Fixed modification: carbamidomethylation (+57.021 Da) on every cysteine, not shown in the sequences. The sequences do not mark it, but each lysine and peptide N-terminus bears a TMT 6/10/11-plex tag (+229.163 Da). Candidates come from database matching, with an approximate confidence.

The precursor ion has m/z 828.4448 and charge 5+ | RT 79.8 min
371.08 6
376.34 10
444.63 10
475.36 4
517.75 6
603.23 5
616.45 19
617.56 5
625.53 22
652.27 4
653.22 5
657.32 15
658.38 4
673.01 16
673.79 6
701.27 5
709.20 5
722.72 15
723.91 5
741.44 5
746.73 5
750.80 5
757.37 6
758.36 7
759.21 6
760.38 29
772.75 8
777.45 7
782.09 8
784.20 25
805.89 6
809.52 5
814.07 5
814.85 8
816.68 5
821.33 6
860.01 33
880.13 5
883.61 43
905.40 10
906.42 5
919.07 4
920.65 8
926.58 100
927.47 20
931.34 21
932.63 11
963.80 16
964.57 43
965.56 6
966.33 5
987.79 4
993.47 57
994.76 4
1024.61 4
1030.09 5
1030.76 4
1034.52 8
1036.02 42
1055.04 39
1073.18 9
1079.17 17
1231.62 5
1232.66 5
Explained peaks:
376.34,y1 +K
475.36,y2 +V
814.85,y11^2
722.72,y16^3
760.38,y17^3 +I
883.61,y21^3
926.58,y22^3 +E
963.80,y23^3 +I
1036.02,y25^3 +QS
657.32,b5
758.36,b6 +T
905.40,b7 +F
1034.52,b8 +E
625.53,b10^2 +QS
931.34,b16^2
1231.62,b10-18
658.38,b5 13C
906.42,b7 13C
Call: GIGTVTFEQSIEAVQAISMFNGQLLFDRPM[+15.9949]HVK 0.80; alternatively GIGTVTFEQSIEAVQAISM[+15.9949]FNGQLLFDRPMHVK 0.05
The fragments leave the site open.
From protein: Heterogeneous nuclear ribonucleoprotein M (HNRNPM, P52272)

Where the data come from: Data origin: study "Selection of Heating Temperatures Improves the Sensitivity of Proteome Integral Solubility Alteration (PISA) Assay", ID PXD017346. In terms of species, the sample is from Homo sapiens. The study evaluates how the choice of heating temperatures affects the sensitivity of the proteome integral solubility alteration (PISA) thermal shift assay. Human cell line lysate was treated with a ligand (here 10 mM NAD) or control, heated at selected temperatures (52 and 54 °C), and the soluble fractions were compared by TMT-based quantitative proteomics. Lysates reduced (TCEP), alkylated (iodoacetamide), SP3 on-bead Lys-C/trypsin digestion, TMT labelling, pooling, high-pH reversed-phase fractionation into 24 fractions; LC-MS/MS with FAIMS on Orbitrap Fusion. Sample details: material: cell line lysate. Proteolysis: trypsin. MS/MS on Orbitrap Fusion, fragmentation by CID. Fragment m/z values are accurate only to about 0.5.